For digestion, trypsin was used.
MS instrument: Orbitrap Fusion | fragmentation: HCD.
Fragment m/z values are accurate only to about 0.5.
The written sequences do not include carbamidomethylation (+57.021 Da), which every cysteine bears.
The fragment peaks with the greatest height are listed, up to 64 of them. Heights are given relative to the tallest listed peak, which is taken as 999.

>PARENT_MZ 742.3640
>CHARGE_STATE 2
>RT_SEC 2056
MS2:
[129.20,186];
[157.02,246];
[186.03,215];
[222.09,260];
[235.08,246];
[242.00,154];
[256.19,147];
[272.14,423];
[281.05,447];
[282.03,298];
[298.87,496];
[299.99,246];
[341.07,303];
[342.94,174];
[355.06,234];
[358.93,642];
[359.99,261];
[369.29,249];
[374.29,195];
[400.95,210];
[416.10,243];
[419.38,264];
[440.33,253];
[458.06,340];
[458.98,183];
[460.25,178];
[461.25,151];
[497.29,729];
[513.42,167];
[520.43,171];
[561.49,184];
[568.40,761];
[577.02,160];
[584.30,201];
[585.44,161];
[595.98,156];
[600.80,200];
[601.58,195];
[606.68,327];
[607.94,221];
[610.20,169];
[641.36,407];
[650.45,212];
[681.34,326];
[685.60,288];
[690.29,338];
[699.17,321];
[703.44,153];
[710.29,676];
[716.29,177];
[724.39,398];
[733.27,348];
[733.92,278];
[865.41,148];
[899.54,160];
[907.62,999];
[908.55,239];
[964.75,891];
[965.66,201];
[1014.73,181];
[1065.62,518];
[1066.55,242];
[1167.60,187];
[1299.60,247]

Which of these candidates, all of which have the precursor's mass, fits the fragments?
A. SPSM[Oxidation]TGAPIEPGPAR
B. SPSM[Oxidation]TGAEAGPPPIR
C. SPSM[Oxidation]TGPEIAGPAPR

The answer is SPSM[Oxidation]TGPEIAGPAPR, option C.

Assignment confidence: 0.99
Fragment annotation: 157.02 -> a2 or y1-H2O; 272.14 -> y2 or b3; 341.07 -> y7²⁺; 419.38 -> b4; 440.33 -> y4; 497.29 -> y5; 520.43 -> b5; 568.40 -> y6; 606.68 -> y12²⁺; 650.45 -> y13²⁺; 681.34 -> y7; 699.17 -> y14²⁺; 733.27 -> p-H2O²⁺; 907.62 -> y9; 908.55 -> y9+i; 964.75 -> y10; 965.66 -> y10+i; 1065.62 -> y11; 1066.55 -> y11+i; 1299.60 -> y13